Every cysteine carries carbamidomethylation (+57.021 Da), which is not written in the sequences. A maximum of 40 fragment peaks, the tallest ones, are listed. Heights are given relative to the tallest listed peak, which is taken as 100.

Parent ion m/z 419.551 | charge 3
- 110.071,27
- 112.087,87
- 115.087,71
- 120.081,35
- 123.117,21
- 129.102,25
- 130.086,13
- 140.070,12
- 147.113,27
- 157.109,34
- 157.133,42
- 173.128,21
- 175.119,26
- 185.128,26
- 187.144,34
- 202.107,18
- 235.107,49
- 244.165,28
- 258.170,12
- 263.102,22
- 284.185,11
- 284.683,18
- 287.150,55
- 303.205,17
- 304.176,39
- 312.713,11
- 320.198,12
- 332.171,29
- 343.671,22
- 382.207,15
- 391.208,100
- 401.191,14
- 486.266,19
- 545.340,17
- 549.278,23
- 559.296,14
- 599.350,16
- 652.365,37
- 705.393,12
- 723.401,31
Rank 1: not identified

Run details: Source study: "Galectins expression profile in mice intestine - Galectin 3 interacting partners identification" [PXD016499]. The sample was sourced from Mus musculus. Sample conditions: strain: C57BL/6; material: jejunum enterocytes. The protease here was trypsin. Which fragmentation method? HCD.